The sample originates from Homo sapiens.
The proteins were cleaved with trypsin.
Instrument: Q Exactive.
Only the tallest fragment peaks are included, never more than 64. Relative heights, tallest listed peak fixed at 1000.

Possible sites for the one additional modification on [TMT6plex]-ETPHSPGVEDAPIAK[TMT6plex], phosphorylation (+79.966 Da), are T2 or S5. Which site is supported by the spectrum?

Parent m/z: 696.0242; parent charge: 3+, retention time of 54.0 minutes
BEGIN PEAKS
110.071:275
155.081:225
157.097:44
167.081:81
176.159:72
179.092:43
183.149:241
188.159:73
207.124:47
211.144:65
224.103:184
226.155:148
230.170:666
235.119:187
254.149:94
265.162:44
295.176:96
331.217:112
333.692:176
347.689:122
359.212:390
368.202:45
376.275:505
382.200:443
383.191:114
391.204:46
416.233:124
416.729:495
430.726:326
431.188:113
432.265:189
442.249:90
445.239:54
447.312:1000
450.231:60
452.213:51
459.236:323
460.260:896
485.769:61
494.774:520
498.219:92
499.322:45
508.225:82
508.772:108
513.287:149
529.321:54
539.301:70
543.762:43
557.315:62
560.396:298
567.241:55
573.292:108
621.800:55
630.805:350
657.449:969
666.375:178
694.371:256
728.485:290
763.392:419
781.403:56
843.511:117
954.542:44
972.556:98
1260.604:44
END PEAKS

The site is S5, that is, [TMT6plex]-ETPHS[Phospho]PGVEDAPIAK[TMT6plex]. With the modification on S5 there is a fit to b4 2+ at 347.689, b2 at 460.260 and b4 at 694.371; with it on T2 there is not.

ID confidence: 0.99
Peak assignments: 447.31 is y2 | 657.45 is y4 | 460.26 is b2 | 230.17 is intact tag | 376.28 is y1 | 382.20 is b5-H3PO4 2+ | 763.39 is b5-H3PO4 | 359.21 is b1 | 630.81 is b10-H3PO4 2+ | 430.73 is b6-H3PO4 2+ | 459.24 is b7-H3PO4 2+ | 560.40 is y3 | 728.49 is y5 | 110.07 is imm. H | 694.37 is b4 | 183.15 is int. PI-CO | 155.08 is int. PG | 432.27 is a2 | 235.12 is int. PH | 666.38 is a4 | 347.69 is b4 2+ | 843.51 is y6 | 383.19 is int. PGVE | 431.19 is b5 2+ | 331.22 is a1 | 573.29 is b9-H3PO4 2+ | 508.77 is b8-H3PO4 2+ | 972.56 is y7 | 254.15 is int. PGV | 498.22 is int. PGVED | 442.25 is b2-H2O | 508.23 is b7 2+ | 539.30 is b3-H2O | 211.14 is int. PI | 557.32 is b3 | 529.32 is a3 | 207.12 is int. PH-CO | 954.54 is y7-H2O | 1260.60 is b10-H3PO4 | 157.10 is int. GV